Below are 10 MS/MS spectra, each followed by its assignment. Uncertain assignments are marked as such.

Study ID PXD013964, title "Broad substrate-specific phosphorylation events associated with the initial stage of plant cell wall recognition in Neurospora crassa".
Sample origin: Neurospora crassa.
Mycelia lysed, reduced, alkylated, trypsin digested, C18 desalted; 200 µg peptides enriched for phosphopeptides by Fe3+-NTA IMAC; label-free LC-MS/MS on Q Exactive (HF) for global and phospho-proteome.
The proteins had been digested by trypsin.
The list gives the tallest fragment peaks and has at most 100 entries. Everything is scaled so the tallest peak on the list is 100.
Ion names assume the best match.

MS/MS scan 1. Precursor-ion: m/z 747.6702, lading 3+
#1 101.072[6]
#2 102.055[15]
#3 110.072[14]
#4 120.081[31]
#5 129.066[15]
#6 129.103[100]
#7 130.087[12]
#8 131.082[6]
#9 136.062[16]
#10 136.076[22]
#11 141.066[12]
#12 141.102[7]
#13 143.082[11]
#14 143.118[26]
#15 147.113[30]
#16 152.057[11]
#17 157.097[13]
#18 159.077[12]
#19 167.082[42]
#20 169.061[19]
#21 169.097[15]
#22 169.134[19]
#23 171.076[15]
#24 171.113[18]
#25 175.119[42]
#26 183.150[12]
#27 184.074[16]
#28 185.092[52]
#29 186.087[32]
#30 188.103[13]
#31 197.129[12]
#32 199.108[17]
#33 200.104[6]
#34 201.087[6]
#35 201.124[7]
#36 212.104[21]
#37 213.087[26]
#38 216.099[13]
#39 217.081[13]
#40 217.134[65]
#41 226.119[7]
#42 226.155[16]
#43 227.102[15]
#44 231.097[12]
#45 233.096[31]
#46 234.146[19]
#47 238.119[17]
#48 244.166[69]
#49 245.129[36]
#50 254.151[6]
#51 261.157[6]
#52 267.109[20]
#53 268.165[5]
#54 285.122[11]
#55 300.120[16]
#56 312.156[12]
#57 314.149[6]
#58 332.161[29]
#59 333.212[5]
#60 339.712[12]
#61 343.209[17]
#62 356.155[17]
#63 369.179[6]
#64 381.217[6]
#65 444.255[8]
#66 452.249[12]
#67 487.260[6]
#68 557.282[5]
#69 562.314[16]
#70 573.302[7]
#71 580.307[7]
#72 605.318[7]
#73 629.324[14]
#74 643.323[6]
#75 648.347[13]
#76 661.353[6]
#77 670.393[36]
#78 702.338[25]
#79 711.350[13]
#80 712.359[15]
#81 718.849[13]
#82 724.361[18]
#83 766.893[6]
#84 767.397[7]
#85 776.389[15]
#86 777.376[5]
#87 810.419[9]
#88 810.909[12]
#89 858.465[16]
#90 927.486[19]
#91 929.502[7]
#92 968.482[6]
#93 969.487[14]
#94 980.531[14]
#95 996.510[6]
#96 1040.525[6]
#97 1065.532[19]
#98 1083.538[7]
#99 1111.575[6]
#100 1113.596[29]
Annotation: no assignments
Call: unknown
Precursor neutral mass: 2239.989 Da

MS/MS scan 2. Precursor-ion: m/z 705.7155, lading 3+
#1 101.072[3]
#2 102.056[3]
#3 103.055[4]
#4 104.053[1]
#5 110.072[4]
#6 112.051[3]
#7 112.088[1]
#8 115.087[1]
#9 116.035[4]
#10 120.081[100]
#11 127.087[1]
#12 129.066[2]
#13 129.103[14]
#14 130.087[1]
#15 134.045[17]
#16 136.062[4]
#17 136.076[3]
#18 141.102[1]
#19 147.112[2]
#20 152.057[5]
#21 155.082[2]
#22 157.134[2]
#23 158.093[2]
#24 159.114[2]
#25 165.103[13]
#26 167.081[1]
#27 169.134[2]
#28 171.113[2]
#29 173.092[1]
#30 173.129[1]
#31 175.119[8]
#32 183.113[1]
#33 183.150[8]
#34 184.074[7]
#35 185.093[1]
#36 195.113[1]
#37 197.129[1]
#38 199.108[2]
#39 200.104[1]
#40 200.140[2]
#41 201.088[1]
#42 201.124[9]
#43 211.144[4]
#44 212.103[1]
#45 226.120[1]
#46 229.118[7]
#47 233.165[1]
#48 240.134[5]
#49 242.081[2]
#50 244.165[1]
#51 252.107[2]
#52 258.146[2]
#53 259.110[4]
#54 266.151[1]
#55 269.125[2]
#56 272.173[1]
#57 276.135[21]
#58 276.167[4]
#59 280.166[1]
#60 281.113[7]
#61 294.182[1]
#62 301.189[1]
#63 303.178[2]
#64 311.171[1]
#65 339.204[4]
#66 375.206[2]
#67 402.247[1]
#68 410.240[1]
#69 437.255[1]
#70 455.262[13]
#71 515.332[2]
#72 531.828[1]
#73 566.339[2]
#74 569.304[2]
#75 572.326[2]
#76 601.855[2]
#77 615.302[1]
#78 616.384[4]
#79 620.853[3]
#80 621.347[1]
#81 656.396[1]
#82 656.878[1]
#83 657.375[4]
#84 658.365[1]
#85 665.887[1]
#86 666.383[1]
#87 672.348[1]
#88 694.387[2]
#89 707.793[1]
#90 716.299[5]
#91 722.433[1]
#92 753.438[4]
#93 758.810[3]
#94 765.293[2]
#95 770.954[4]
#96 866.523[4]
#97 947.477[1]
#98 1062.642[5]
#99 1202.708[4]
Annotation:
* 104.05 = imm(M)
* 110.07 = imm(H)
* 112.09 = imm(R-NH3)
* 129.10 = y1-H2O
* 130.09 = y1-NH3
* 147.11 = y1
* 185.09 = b2-H2O
Call: TTAAMARSTLRLALDHASTK
Certainty: very weak, 20%
Alternative assignments: LNLANNC[Carbamidomethyl]LRSLPPTLGAYK (very weak, 5%)
Precursor neutral mass: 2114.125 Da

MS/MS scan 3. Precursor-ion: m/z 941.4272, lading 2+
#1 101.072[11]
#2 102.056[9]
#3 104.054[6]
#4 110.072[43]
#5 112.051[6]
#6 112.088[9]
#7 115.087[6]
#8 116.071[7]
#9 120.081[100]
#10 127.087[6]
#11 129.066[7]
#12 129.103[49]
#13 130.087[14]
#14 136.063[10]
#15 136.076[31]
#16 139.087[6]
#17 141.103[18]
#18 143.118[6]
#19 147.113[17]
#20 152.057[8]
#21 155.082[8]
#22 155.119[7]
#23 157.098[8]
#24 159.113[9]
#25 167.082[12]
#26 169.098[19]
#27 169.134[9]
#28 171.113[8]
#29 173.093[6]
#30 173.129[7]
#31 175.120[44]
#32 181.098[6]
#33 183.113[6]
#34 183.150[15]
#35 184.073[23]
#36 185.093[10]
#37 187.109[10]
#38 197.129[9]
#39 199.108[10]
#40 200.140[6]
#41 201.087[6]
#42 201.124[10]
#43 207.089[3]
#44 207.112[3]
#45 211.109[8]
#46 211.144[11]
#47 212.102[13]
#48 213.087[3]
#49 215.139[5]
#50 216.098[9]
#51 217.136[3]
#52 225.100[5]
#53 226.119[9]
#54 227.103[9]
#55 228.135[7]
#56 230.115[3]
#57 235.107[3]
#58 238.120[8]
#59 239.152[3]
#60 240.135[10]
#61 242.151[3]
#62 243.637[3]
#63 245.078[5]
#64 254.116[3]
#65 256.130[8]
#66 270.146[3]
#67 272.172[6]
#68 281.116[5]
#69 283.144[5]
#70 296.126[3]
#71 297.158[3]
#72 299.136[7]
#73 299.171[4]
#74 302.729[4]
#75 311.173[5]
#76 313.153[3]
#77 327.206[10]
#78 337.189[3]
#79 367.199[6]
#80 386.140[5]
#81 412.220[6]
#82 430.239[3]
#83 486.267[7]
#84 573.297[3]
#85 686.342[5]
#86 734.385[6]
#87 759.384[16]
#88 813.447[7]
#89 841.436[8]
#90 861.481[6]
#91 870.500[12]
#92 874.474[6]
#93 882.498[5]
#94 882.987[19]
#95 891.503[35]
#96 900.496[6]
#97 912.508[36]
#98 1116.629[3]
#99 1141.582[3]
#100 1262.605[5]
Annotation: no assignments
Call: none found
Precursor neutral mass: 1880.840 Da

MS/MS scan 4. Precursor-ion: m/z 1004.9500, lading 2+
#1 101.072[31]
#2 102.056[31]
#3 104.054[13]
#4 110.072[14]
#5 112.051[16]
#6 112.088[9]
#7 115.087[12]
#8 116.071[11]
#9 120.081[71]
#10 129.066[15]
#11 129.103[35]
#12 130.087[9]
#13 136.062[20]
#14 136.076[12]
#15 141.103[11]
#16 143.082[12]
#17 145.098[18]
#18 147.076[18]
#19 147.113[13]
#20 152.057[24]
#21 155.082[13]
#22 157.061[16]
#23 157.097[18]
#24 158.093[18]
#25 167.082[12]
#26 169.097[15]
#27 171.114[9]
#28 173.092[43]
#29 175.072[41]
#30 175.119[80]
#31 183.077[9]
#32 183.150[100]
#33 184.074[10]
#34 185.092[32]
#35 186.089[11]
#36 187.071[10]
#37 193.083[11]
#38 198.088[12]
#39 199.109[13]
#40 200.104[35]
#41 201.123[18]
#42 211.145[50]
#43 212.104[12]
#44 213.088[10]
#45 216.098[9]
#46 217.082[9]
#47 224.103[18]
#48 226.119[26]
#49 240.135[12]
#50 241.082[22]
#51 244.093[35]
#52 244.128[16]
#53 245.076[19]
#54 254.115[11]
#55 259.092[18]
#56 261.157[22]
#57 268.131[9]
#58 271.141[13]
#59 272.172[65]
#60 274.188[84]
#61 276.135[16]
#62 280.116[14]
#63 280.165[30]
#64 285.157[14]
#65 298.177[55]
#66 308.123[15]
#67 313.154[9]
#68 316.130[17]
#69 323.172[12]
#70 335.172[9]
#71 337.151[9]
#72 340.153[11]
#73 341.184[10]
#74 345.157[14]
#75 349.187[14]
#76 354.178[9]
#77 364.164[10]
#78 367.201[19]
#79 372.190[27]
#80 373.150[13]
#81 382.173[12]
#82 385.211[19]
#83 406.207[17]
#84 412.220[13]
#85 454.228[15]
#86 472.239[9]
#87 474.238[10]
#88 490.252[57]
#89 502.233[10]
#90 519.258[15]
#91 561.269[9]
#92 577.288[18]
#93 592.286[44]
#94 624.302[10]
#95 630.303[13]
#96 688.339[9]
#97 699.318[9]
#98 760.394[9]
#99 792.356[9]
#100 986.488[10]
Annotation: no assignments
Call: no peptide assigned
Precursor neutral mass: 2007.885 Da

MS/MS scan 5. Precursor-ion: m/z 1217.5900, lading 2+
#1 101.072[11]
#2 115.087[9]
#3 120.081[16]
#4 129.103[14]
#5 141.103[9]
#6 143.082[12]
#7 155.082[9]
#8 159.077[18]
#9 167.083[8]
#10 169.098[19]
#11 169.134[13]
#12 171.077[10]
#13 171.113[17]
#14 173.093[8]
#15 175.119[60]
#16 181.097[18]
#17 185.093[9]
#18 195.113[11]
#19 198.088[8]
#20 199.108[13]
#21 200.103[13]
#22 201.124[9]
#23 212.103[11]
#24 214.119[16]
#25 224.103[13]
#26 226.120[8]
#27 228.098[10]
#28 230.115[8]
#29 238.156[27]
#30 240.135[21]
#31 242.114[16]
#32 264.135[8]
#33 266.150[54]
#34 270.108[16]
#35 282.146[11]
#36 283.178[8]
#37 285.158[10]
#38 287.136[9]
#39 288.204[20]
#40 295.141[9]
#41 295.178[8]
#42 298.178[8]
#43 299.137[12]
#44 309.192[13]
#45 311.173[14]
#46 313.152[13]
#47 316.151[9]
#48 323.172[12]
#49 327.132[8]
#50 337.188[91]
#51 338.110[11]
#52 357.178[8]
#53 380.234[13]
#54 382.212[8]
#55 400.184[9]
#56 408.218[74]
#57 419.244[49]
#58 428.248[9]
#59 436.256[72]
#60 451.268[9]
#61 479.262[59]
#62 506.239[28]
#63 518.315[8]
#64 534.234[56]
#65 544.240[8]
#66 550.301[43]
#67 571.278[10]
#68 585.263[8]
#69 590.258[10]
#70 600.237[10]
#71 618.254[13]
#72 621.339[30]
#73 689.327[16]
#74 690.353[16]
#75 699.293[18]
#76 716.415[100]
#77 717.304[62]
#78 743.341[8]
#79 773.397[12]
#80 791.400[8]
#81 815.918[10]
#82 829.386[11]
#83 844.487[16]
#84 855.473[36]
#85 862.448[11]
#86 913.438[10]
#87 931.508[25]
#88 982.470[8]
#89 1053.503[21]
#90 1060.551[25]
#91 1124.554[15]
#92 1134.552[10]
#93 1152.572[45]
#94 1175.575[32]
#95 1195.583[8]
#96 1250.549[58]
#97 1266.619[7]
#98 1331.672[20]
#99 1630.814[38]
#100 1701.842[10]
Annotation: no assignments
Call: no confident match
Precursor neutral mass: 2433.165 Da

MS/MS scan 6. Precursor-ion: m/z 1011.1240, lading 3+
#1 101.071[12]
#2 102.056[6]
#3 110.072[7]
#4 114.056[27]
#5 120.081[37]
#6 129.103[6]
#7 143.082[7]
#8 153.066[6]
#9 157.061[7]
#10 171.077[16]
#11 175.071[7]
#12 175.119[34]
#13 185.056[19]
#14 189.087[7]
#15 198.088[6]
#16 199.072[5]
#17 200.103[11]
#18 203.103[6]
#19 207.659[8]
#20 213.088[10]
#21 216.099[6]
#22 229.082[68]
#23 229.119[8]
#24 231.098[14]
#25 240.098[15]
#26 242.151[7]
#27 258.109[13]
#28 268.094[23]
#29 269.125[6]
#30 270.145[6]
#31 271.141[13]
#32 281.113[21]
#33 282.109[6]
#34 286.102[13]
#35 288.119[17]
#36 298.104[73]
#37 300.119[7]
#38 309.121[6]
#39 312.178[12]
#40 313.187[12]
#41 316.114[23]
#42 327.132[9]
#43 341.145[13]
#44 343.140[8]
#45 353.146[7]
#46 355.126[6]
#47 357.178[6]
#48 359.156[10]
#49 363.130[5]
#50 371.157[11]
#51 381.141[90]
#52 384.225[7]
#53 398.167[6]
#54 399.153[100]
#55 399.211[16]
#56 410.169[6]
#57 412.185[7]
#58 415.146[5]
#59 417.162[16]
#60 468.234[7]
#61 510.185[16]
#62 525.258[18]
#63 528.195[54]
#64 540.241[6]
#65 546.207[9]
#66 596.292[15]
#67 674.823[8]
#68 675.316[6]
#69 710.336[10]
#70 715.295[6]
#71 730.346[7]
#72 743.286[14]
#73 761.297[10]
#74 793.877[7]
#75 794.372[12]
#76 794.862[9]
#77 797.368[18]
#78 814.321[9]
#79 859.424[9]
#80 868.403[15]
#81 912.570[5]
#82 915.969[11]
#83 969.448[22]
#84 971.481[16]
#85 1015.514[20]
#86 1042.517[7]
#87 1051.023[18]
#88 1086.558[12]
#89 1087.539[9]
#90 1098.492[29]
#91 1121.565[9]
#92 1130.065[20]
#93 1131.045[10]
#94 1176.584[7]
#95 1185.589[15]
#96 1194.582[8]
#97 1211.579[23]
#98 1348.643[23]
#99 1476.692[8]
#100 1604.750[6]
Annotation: no assignments
Call: none found
Precursor neutral mass: 3030.350 Da

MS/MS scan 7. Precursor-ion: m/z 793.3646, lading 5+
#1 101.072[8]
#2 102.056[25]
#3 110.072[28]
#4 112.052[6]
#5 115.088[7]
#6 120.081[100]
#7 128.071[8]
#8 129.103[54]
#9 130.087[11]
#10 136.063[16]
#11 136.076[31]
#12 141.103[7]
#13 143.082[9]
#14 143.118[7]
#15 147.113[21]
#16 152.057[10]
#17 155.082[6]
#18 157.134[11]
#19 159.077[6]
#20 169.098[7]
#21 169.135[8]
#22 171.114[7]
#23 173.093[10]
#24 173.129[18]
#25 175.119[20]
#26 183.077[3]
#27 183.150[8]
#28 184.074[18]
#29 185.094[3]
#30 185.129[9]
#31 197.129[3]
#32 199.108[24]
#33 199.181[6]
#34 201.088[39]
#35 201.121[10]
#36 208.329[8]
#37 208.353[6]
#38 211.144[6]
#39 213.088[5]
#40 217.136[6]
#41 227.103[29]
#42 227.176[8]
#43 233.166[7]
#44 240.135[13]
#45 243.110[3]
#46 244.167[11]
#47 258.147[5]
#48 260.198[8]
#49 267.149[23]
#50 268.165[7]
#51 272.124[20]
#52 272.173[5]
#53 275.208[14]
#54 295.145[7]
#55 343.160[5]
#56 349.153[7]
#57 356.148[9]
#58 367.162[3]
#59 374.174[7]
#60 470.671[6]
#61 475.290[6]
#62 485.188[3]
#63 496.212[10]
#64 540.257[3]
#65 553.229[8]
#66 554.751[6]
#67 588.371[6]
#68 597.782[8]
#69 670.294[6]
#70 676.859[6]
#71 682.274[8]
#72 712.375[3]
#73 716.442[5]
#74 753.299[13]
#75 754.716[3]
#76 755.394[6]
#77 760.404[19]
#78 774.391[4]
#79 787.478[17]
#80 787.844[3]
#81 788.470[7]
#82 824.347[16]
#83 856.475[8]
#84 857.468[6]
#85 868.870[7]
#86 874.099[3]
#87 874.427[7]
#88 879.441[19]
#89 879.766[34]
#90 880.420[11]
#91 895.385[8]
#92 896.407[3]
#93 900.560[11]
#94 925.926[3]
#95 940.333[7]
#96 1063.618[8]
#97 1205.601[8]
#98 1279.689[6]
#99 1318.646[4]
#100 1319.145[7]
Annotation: no assignments
Call: no reliable match
Precursor neutral mass: 3961.787 Da

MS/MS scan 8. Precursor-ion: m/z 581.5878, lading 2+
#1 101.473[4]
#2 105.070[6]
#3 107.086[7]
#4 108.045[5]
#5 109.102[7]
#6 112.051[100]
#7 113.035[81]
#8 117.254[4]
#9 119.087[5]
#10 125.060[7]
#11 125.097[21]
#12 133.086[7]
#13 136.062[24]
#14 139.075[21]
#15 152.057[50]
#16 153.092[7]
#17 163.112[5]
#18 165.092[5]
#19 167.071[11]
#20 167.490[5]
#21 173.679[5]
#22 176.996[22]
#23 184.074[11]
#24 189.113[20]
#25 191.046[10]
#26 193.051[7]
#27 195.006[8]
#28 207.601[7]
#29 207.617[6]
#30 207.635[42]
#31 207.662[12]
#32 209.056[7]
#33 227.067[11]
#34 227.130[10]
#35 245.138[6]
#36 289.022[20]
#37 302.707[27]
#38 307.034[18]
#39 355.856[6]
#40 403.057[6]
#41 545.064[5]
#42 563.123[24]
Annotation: no assignments
Call: none found
Precursor neutral mass: 1161.161 Da

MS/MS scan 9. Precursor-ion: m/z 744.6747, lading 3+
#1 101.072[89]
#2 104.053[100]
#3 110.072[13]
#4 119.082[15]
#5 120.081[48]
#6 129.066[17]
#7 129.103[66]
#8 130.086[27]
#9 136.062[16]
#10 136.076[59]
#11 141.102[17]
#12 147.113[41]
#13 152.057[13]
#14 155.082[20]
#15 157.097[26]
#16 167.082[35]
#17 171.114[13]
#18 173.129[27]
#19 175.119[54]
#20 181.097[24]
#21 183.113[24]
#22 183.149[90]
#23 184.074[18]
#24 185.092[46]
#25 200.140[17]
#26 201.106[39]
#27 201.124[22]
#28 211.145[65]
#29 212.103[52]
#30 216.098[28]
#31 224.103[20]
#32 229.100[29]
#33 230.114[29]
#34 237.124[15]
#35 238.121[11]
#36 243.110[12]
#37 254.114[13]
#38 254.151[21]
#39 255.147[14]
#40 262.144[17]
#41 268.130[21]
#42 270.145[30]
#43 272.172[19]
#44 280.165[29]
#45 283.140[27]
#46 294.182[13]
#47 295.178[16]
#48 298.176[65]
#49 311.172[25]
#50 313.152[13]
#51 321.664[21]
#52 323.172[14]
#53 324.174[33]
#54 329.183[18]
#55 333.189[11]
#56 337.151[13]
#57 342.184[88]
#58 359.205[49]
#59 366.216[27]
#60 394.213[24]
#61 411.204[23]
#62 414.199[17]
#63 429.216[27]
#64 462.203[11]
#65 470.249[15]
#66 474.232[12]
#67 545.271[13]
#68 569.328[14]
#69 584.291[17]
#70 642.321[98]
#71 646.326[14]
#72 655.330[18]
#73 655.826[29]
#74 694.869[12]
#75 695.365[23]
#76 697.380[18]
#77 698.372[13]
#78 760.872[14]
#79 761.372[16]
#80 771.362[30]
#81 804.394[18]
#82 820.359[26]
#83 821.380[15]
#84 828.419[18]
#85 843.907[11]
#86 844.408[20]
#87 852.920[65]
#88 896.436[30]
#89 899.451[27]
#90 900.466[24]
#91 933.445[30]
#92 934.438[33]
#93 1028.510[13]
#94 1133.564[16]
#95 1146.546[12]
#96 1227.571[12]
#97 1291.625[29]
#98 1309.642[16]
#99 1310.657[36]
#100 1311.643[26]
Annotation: no assignments
Call: unassigned
Precursor neutral mass: 2231.002 Da

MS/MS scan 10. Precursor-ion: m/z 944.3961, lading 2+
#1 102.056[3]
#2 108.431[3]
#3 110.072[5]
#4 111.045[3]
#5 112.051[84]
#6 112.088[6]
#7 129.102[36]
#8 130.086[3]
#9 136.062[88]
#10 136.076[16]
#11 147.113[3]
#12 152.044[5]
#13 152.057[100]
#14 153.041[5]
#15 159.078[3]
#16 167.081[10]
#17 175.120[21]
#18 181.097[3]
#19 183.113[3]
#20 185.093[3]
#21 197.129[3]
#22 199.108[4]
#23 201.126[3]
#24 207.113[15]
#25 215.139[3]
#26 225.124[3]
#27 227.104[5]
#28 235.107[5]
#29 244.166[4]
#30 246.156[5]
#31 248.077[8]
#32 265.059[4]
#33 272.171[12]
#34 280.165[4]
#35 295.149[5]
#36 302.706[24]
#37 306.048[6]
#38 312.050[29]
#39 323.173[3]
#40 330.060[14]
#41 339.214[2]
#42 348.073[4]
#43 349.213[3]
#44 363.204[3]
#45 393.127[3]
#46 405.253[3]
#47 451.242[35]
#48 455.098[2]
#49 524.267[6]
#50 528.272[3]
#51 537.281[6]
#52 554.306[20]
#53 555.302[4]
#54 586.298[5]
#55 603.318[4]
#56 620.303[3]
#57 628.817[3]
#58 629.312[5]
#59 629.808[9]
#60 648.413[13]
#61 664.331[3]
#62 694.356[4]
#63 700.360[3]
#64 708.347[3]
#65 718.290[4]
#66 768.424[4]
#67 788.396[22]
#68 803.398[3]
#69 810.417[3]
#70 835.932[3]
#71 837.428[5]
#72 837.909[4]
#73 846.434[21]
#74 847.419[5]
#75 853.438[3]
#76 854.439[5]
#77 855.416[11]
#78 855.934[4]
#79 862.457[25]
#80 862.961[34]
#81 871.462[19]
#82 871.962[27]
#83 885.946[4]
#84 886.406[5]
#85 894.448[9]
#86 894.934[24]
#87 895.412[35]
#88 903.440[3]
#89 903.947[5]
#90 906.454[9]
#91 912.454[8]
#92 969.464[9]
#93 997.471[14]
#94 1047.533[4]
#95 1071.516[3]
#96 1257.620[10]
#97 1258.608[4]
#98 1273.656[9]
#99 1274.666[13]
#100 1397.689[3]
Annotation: no assignments
Call: no peptide assigned
Precursor neutral mass: 1886.778 Da